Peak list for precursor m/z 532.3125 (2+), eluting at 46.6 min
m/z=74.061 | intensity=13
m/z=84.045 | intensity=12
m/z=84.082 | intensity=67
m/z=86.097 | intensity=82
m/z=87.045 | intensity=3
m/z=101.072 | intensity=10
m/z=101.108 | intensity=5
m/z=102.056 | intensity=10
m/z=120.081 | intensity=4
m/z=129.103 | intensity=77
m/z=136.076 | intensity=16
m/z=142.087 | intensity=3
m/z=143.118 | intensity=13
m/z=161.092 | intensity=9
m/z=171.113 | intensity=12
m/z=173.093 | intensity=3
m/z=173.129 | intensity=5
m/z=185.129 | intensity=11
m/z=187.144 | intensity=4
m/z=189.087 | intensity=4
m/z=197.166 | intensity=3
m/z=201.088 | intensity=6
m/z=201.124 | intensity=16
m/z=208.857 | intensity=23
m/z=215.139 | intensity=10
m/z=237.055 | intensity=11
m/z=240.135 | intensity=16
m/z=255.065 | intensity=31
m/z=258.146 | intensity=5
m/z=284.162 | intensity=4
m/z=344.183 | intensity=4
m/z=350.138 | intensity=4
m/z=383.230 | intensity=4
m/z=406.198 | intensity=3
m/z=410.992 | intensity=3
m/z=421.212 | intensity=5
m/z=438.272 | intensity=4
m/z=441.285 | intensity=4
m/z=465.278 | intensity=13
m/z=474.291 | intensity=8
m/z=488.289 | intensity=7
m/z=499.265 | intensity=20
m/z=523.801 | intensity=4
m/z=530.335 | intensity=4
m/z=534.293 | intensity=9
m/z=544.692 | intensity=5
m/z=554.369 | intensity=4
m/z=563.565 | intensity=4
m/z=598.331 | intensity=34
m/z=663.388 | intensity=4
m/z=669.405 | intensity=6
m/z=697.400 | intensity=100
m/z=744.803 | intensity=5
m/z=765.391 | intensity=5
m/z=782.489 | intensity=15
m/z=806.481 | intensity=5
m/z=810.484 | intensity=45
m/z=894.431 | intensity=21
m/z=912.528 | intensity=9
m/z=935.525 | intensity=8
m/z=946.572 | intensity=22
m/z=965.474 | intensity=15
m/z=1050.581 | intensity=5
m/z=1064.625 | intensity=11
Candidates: {"KEYLKQLAA": 0.75, "KEYLALQKA": 0.20}
The fragments do not clearly separate these candidates.
Neutral mass: 1062.610 Da
Fragment assignments (first sequence):
* 84.045 = imm. E-H2O
* 84.082 = imm. K-NH3
* 86.097 = imm. L/I
* 101.072 = imm. Q
* 101.108 = a1
* 102.056 = imm. E
* 136.076 = imm. Y
* 161.092 = y2
* 240.135 = b2-H2O
* 258.146 = b2
* 421.212 = b3
* 523.801 = p-NH3²⁺
* 530.335 = y5
* 534.293 = b4
* 806.481 = y7
* 935.525 = y8

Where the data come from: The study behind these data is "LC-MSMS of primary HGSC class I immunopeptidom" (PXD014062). Source species: Homo sapiens. Survey of the MHC class I immunopeptidome of primary high-grade serous ovarian cancer tumors to find tumor-specific antigens, including those from non-exonic and aberrantly expressed sequences. Each tumor was analysed separately, with some tumors injected twice; there are no treatment or control groups. Sample conditions: material: ovarian tumor tissue; clinical group: high-grade serous ovarian carcinoma; extract: MHC class I immunoprecipitated peptides (W6/32). The analysis was done without digesting the sample with a protease. Measured on Q Exactive HF.